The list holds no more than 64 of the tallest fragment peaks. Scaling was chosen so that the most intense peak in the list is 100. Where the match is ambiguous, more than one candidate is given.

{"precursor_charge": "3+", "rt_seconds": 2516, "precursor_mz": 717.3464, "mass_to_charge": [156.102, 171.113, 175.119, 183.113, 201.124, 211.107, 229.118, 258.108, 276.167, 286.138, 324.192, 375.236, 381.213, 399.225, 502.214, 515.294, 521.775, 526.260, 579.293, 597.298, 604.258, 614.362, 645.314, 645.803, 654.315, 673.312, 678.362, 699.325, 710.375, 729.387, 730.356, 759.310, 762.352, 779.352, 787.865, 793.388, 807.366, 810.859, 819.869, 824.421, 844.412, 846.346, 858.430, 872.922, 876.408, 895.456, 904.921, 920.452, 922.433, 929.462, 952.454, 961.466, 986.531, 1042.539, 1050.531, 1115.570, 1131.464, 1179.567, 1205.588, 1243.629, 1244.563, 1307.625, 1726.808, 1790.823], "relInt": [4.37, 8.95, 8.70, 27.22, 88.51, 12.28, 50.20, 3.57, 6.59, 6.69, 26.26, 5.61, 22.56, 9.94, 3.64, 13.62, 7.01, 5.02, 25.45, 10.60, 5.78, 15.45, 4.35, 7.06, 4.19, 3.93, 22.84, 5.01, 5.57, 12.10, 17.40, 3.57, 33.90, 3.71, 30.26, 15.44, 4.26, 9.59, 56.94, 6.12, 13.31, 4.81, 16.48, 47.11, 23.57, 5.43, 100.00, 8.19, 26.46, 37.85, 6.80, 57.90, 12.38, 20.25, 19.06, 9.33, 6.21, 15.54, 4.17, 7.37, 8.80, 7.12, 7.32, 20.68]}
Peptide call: EVLGLDSEQEKEDVGM(+15.99)VTR (confidence 0.99)
Modified residues: oxidation on M16
Precursor error: -1.6 ppm
Explained intensity: 85%
Species: Sordaria macrospora
Annotation: 175.119 y1; 201.124 a2; 211.107 b2-H2O; 229.118 b2; 258.108 internal-EQ; 276.167 y2; 286.138 internal-GLD; 324.192 b3-H2O; 375.236 y3; 381.213 b4-H2O; 399.225 b4; 502.214 internal-EKED; 515.294 y5-CH4SO; 579.293 y5; 614.362 y6-CH4SO; 645.314 y11-H2O^2; 645.803 y11-NH3^2; 654.315 y11^2; 678.362 y6; 729.387 y7-CH4SO; 730.356 y13-CH4SO^2; 762.352 y13^2; 787.865 y14-CH4SO^2; 793.388 y7; 810.859 y14-H2O^2; 819.869 y14^2; 844.412 y15-CH4SO^2; 858.430 y8-CH4SO; 872.922 y16-CH4SO^2; 876.408 y15^2; 904.921 y16^2; 922.433 y8; 929.462 y17-CH4SO^2; 952.454 y17-H2O^2; 961.466 y17^2; 986.531 y9-CH4SO; 1050.531 y9; 1115.570 y10-CH4SO; 1179.567 y10; 1243.629 y11-CH4SO; 1307.625 y11; 1790.823 y16-H2O
Likely interfering peptide: LGADHPDTLTSM(+15.99)ANLASTYR (3+), giving 171.113 b2; 526.260 y4; 597.298 y5; 807.366 b8; 824.421 y7; 920.452 b9

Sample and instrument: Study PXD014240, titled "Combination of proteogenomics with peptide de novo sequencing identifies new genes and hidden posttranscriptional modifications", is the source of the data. In terms of species, the sample is from Sordaria macrospora. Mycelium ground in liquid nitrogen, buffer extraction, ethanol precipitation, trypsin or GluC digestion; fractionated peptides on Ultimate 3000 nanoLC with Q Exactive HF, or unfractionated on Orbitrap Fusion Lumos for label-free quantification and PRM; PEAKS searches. The sample: strain: R19027 (wild type); genotype: wild type; genome: PRJNA391581; material: mycelium; time: 7 days; medium: BMM liquid medium; method: trypsin digestion, pH 8. enzyme=trypsin.